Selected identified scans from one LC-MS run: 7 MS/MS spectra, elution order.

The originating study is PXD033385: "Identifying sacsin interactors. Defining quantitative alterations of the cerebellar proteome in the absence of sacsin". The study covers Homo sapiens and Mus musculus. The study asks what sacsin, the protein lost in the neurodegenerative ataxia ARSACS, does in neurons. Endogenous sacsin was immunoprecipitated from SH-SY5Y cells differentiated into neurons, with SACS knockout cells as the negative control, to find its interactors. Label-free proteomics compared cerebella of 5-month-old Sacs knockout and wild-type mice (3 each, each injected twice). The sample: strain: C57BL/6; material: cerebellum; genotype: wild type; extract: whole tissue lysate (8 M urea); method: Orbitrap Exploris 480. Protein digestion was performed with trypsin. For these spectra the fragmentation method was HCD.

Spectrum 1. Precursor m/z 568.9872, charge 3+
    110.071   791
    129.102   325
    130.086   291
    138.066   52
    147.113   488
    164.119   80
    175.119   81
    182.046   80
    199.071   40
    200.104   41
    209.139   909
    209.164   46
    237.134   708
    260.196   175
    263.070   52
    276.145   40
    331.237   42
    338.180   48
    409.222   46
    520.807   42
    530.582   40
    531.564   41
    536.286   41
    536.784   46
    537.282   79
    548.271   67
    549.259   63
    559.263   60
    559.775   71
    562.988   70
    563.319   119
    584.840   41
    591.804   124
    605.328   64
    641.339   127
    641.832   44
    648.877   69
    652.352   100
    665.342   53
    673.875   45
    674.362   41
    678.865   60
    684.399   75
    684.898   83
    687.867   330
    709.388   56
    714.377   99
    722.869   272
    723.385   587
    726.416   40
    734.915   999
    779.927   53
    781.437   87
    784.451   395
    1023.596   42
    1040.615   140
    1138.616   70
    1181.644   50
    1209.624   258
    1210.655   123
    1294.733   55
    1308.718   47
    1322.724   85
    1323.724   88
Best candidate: HVTAQQPSRLAGGAAIK
P(correct): 99%
Monoisotopic mass: 1703.9431 Da | Intensity explained: 74% | Backbone bonds with an ion: 10 of 16 | Neutral mass: 1703.940 Da | Residues whose order the peaks leave open: P7-G13
Assignments: 734.915 (y(15)++); 209.139 (a(2)); 110.071 (Imm-H); 237.134 (b(2)); 723.385 (b(15)++); 147.113 (y(1)); 784.451 (y(16)++); 687.867 (b(14)++); 129.102 (y(1)-H2O); 130.086 (y(1)-NH3); 260.196 (y(2)); 1040.615 (y(11)); 563.319 (parent-NH3+++); 652.352 (b(13)++); 714.377 (b(15)-H2O++); 684.898 (y(14)++ isotope); 537.282 (b(5)); 684.399 (y(14)++); 562.988 (parent-H2O+++); 648.877 (y(13)++); 678.865 (b(14)-H2O++); 779.927 (b(16)++); 665.342 (b(6)); 338.180 (b(3)); 409.222 (b(4)); 1023.596 (y(11)-NH3); 331.237 (y(3)); 520.807 (y(11)++); 200.104 (internal AQ); 584.840 (y(12)++); 726.416 (y(15)-NH3++)

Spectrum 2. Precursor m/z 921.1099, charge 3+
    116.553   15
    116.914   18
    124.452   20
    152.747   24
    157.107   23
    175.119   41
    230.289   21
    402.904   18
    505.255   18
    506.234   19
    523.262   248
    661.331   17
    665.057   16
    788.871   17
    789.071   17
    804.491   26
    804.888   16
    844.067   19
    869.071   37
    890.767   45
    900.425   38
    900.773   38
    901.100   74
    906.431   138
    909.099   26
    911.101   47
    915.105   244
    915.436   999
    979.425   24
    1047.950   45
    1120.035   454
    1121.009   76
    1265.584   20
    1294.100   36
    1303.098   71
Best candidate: RVLGQLHGGPSSC(+57.02)SATGTNRSDQYGR
P(correct): 90%
Monoisotopic mass: 2760.3110 Da | Intensity explained: 77% | Backbone bonds with an ion: 7 of 25 | Organism: Achromobacter lyticus | Neutral mass: 2760.308 Da | Residues whose order the peaks leave open: V2-L6, G8-T16, G17-D22, Q23-Y24
Assignments: 915.436 (parent-NH3+++); 1120.035 (b(22)++); 523.262 (y(4)); 915.105 (parent-H2O+++); 1303.098 (y(25)++); 1047.950 (y(20)++); 175.119 (y(1)); 869.071 (y(25)+++); 1294.100 (b(25)++); 804.491 (b(7)); 979.425 (y(19)++); 157.107 (y(1)-H2O); 1265.584 (b(24)++); 506.234 (y(4)-NH3); 505.255 (y(4)-H2O); 804.888 (b(16)++)

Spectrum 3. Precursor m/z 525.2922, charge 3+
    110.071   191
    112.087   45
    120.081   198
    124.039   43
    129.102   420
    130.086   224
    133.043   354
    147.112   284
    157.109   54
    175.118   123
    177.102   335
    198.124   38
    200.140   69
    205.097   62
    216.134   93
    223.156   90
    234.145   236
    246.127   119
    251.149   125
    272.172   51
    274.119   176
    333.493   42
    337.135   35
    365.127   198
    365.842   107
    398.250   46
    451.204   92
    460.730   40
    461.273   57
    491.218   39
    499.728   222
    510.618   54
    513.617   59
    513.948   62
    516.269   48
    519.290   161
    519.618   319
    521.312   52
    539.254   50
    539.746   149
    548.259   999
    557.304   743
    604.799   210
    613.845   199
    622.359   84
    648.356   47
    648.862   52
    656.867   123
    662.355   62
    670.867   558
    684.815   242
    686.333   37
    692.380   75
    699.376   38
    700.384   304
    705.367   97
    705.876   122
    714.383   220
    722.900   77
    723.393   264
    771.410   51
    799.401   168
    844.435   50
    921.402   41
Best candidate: RLQITTREDINSK
P(correct): 90%
Monoisotopic mass: 1572.8584 Da | Intensity explained: 41% | Backbone bonds with an ion: 5 of 12 | Neutral mass: 1572.855 Da | Residues whose order the peaks leave open: R1-Q3, I4-D9
Assignments: 557.304 (b(9)++); 670.867 (b(11)++); 129.102 (y(1)-H2O); 519.618 (parent-NH3+++); 700.384 (y(12)-H2O++); 147.112 (y(1)); 234.145 (y(2)); 130.086 (y(1)-NH3); 714.383 (b(12)++); 613.845 (b(10)++); 519.290 (parent-H2O+++); 705.876 (b(12)-NH3++); 216.134 (y(2)-H2O); 662.355 (b(11)-NH3++); 461.273 (y(4)); 398.250 (b(3)); 112.087 (Imm-R-NH3)

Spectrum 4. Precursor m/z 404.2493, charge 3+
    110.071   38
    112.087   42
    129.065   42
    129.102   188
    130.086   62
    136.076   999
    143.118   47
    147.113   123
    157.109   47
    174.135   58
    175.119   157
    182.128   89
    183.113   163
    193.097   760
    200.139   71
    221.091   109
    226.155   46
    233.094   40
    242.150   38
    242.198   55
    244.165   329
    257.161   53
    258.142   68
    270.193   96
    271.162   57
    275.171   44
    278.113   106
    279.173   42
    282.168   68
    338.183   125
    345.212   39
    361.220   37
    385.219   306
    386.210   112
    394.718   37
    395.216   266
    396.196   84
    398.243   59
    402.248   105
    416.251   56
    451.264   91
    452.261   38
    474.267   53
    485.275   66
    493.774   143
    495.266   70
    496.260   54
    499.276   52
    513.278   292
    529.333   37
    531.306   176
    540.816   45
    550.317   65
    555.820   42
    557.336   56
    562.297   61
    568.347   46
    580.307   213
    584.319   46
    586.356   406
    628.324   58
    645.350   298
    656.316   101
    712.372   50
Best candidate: IRDRLPVSVR
P(correct): 90%
Monoisotopic mass: 1209.7306 Da | Intensity explained: 13% | Backbone bonds with an ion: 6 of 9 | Neutral mass: 1209.726 Da | Residues whose order the peaks leave open: I1-R2, P6-V7, S8-V9
Assignments: 385.219 (b(3)); 175.119 (y(1)); 270.193 (b(2)); 398.243 (parent-H2O+++); 271.162 (b(4)++); 557.336 (y(5)); 242.198 (a(2)); 257.161 (y(2)-NH3); 157.109 (y(1)-H2O); 540.816 (y(9)-NH3++); 279.173 (y(5)++); 112.087 (Imm-R-NH3); 361.220 (y(3))
Probably co-isolated: GYGIATPK/2 at m/z 403.72, with 147.113 (y(1)); 221.091 (b(2)); 244.165 (y(2)); 278.113 (b(3)); 345.212 (y(3)); 416.251 (y(4)); 529.333 (y(5)); 586.356 (y(6))

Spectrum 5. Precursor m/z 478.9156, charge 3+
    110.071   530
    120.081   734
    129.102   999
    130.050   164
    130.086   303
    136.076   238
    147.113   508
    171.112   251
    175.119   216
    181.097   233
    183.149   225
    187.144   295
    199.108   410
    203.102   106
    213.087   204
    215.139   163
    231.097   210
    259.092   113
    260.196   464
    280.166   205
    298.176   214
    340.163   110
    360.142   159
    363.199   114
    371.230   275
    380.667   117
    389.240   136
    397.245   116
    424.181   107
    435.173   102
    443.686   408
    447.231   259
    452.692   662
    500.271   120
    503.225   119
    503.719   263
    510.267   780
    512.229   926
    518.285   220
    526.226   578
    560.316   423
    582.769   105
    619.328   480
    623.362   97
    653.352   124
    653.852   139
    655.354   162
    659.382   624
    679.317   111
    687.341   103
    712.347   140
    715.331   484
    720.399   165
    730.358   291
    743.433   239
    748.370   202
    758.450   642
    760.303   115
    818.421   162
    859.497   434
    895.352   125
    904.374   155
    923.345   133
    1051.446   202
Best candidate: (+42.01)-STAREQPIFSTR
P(correct): 99%
Monoisotopic mass: 1433.7263 Da | Intensity explained: 20% | Backbone bonds with an ion: 7 of 11 | Neutral mass: 1433.725 Da | Residues whose order the peaks leave open: A3-Q6, S10-T11
Assignments: 510.267 (y(4)); 120.081 (Imm-F); 715.331 (b(6)); 175.119 (y(1)); 231.097 (b(2)); 213.087 (b(2)-H2O); 720.399 (y(6)); 130.050 (b(1)); 653.852 (y(11)++ isotope); 653.352 (y(11)++); 363.199 (y(3)); 203.102 (a(2)); 687.341 (a(6)); 623.362 (y(5))
Probably co-isolated: KYDTDHSGFIETEELK/4 at m/z 478.73, with 147.113 (y(1)); 260.196 (y(2)); 389.240 (y(3)); 518.285 (y(4)); 619.328 (y(5)); 748.370 (y(6)); 904.374 (b(8)); 1051.446 (b(9))

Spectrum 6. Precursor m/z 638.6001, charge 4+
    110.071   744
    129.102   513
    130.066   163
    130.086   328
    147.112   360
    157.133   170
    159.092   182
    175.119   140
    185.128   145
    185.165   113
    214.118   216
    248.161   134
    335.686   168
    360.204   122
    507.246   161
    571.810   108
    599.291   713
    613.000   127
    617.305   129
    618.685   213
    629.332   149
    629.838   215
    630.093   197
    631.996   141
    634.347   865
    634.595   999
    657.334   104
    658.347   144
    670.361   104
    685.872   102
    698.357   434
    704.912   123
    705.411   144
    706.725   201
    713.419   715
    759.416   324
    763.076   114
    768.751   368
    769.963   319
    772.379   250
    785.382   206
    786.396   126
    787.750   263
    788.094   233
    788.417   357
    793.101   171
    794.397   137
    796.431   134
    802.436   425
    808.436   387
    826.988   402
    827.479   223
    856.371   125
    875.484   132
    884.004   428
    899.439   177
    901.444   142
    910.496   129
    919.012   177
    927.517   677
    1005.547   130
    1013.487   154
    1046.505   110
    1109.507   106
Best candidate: NERGAAVSNNIVVRPSRSPLWTK
P(correct): 90%
Monoisotopic mass: 2550.3779 Da | Intensity explained: 58% | Backbone bonds with an ion: 9 of 22 | Neutral mass: 2550.371 Da | Residues whose order the peaks leave open: N1-A6, V12-L20
Assignments: 634.595 (parent-NH3++++ isotope); 634.347 (parent-NH3++++); 713.419 (y(12)++); 599.291 (b(6)); 927.517 (y(16)++); 129.102 (y(1)-H2O); 698.357 (b(7)); 884.004 (y(15)++); 802.436 (b(22)+++); 826.988 (y(14)++); 768.751 (b(21)+++); 147.112 (y(1)); 130.086 (y(1)-NH3); 769.963 (y(13)++); 618.685 (y(16)+++); 785.382 (b(8)); 706.725 (b(20)+++); 159.092 (Imm-W); 899.439 (b(9)); 919.012 (y(16)-NH3++); 507.246 (b(10)++); 1013.487 (b(10)); 705.411 (y(12)-NH3++ isotope); 248.161 (y(2)); 875.484 (y(15)-NH3++); 704.912 (y(12)-NH3++); 670.361 (a(7))

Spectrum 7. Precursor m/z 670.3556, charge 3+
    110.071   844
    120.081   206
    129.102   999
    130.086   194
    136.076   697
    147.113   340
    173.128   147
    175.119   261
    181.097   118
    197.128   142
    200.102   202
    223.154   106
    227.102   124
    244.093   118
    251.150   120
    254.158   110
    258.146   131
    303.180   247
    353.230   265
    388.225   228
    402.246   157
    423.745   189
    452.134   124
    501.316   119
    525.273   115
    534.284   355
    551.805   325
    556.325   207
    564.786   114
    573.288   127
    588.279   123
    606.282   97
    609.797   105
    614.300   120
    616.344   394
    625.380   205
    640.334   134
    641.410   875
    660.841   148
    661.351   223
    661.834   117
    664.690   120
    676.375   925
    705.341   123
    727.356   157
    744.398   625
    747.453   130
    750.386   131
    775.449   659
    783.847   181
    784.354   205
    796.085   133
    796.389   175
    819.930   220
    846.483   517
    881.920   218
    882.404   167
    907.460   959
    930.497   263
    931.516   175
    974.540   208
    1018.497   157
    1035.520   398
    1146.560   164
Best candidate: RPVPPEVAQQYQDVVQR
P(correct): 99%
Monoisotopic mass: 2008.0490 Da | Intensity explained: 50% | Backbone bonds with an ion: 13 of 16 | Organism: Mus musculus | Neutral mass: 2008.045 Da | Residues whose order the peaks leave open: R1-P2, P4-E6
Assignments: 907.460 (y(7)); 676.375 (b(6)); 136.076 (Imm-Y); 775.449 (b(7)); 744.398 (y(6)); 846.483 (b(8)); 1035.520 (y(8)); 616.344 (y(5)); 551.805 (b(10)++); 353.230 (b(3)); 175.119 (y(1)); 303.180 (y(2)); 388.225 (b(7)++); 974.540 (b(9)); 200.102 (internal AQ); 423.745 (b(8)++); 1146.560 (y(9)-NH3); 402.246 (y(3)); 1018.497 (y(8)-NH3); 197.128 (internal PV); 747.453 (a(7)); 573.288 (y(9)-H2O++); 227.102 (internal PE); 664.690 (parent-NH3+++); 501.316 (y(4)); 244.093 (internal QD); 254.158 (b(2))